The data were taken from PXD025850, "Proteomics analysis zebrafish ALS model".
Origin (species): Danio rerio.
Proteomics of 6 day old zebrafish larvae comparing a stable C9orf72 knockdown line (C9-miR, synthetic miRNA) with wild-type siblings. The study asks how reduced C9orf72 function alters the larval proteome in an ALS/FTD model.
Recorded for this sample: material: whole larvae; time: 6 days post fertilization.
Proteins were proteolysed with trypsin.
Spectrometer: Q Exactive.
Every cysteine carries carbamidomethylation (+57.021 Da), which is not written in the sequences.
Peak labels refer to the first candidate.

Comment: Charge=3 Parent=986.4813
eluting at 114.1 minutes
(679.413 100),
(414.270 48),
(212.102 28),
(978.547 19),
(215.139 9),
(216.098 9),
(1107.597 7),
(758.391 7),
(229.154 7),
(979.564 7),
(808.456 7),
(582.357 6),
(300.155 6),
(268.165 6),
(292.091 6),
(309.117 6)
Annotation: {"216.098": "b2+", "268.165": "int(PGI)", "300.155": "int(EGL)", "414.270": "y4+", "582.357": "y6+", "679.413": "y7+", "758.391": "b7-H2O+", "808.456": "y8+", "978.547": "y10+", "1107.597": "y11+"}
Hits:
- NTVFTNVGETSDGGVWWEGLEPPAPGIK (high, 90%)
Chemical formula: C134H197N33O43 | Calculated mass: 2956.4243 Da | Precursor mass error: -0.8 ppm | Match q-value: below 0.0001 | From protein: phosphoenolpyruvate carboxykinase (GTP) (pck2, Q6P3H6) | Protein positions: 364-391 | Neutral mass: 2956.422 Da | Residues whose order the peaks leave open: N1-T2, V3-W17, G19-L20, P23-A24, P25-K28